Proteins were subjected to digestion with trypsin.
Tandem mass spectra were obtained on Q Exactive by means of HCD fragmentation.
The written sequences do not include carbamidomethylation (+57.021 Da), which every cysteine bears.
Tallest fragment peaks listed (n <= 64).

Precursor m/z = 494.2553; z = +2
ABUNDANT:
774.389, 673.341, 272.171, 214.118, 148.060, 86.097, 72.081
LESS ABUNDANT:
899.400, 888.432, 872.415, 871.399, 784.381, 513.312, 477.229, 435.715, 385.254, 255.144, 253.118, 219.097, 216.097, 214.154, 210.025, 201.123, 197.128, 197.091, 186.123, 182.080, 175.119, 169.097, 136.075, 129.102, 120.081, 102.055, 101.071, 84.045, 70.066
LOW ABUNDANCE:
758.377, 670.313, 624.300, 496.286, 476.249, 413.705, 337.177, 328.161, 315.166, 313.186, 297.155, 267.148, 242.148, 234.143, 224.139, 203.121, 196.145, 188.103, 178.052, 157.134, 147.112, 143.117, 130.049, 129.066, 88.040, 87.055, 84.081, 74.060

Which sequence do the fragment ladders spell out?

The precursor m/z of 494.2553 at charge 2+ translates to a neutral mass of 986.496 Da.

y ladder, read from the C-terminal end, beginning with water plus a proton (19.018):
y1 175.119: +156.101 = R
y2 272.171: +97.052 = P
y3 385.254: +113.083 = L/I
y4 513.312: +128.058 = Q
y5 673.341: +160.029 = C(+57.02)
y6 774.389: +101.048 = T
y7 888.432: +114.043 = N
Gap from the last y ion to MH+: 99.07 = V

From the N-terminus, the b series, with one proton (1.007) as its origin:
b2 214.118: +213.111 = a gap (could be G + R, or N + V, in either order)
b3 315.166: +101.048 = T

VNTCQLPR matches; calculated mass 986.497 Da. The mass differences alone cannot distinguish L from I.

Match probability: 0.99
Labelled peaks: y1 175.119 | y2 272.171 | y3 385.254 | y4 513.312 | y5 673.341 | y5^2 337.177 | y6 774.389 | y7 888.432 | b2 214.118 | b3 315.166 | y2-NH3 255.144 | y4-NH3 496.286 | y7-NH3 871.399 | y7-H2O^2 435.715 | b2-NH3 197.091 | b3-H2O 297.155 | a2 186.123 | internal-NT-CO 188.103 | internal-QL-CO 214.154 | internal-NT 216.097 | internal-QL 242.148 | P immonium 70.066 | V immonium 72.081 | T immonium 74.060 | Q-NH3 immonium 84.045 | L/I immonium 86.097 | N immonium 87.055 | Q immonium 101.071